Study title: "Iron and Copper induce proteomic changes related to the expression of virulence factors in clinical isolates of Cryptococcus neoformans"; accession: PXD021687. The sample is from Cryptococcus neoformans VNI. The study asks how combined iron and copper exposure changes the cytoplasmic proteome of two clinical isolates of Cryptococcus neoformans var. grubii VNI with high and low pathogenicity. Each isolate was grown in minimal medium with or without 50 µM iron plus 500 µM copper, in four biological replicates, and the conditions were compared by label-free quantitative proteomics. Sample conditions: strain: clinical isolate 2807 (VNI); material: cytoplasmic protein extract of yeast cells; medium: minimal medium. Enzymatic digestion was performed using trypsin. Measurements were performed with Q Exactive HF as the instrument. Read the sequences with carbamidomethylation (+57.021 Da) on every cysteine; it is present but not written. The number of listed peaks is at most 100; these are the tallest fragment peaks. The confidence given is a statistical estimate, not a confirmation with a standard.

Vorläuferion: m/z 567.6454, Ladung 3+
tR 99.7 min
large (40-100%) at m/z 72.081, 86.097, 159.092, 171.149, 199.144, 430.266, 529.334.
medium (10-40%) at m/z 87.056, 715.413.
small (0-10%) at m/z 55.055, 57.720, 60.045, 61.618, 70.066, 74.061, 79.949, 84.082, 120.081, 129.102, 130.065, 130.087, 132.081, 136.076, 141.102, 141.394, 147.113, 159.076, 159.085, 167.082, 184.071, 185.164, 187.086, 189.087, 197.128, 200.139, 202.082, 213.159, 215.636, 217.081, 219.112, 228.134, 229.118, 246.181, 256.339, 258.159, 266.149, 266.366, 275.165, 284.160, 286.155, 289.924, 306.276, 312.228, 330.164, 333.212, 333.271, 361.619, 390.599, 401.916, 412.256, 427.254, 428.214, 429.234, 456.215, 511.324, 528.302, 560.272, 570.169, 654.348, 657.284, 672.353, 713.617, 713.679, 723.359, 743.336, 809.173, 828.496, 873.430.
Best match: VVLDTGSSNLWVPSVK
Chance of being right: 0.99
Competing matches: none
Modified residues: none
Precursor mass error: -0.1 ppm
Bonds covered: 12 of 15
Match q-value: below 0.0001
Measured neutral mass: 1699.914 Da
Ion assignments: 60.05 = S immonium | 70.07 = P immonium | 72.08 = V immonium | 74.06 = y1^2 | 84.08 = K-17 immonium | 86.10 = L/I immonium | 87.06 = N immonium | 129.10 = y1-18 | 130.09 = y1-17 | 147.11 = y1 | 159.08 = TG internal | 159.09 = W immonium | 171.15 = a2 | 184.07 = SN-18 internal | 185.16 = VL-28 internal | 189.09 = DT-28 internal | 197.13 = VP internal | 199.14 = b2 | 200.14 = NL-28 internal | 202.08 = SN internal | 213.16 = VL internal | 215.64 = y4^2 | 217.08 = DT internal | 228.13 = NL internal | 229.12 = LD internal | 246.18 = y2 | 258.16 = WV-28 internal | 266.15 = VPS-18 internal | 284.16 = VPS internal | 286.16 = WV internal | 312.23 = b3 | 330.16 = LDT internal | 333.21 = y3 | 412.26 = y4-18 | 427.25 = b4 | 429.23 = VLDT internal | 430.27 = y4 | 511.32 = y5-18 | 528.30 = b5 | 529.33 = y5 | 654.35 = b7-18 | 672.35 = b7 | 715.41 = y6 | 828.50 = y7 | 873.43 = b9